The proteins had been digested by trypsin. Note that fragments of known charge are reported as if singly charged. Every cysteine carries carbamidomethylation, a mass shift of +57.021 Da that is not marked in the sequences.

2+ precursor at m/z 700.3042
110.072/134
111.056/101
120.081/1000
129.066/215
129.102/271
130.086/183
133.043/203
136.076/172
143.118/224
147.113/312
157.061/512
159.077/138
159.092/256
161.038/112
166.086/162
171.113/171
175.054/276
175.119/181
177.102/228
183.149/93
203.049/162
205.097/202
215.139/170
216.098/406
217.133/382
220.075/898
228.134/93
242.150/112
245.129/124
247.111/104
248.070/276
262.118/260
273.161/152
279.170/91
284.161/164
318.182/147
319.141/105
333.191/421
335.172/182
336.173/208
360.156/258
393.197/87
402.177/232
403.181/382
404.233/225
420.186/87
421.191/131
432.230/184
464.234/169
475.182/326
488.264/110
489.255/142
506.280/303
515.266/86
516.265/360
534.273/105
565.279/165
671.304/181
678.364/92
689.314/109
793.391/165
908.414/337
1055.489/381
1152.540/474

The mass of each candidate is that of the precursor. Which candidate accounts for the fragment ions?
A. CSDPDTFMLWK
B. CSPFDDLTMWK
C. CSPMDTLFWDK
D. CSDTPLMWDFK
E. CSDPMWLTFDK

Candidate B, CSPFDDLTMWK.

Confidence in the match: 99%
Peak labels: 120.08 is immonium F, 129.10 is y1-H2O, 130.09 is y1-NH3, 133.04 is a1, 147.11 is y1, 159.09 is immonium W, 220.08 is a2, 248.07 is b2, 333.19 is y2, 360.16 is internal PFD, 464.23 is y3, 475.18 is internal PFDD, 565.28 is y4, 678.36 is y5, 689.31 is internal PFDDLT, 793.39 is y6, 908.41 is y7, 1055.49 is y8, 1152.54 is y9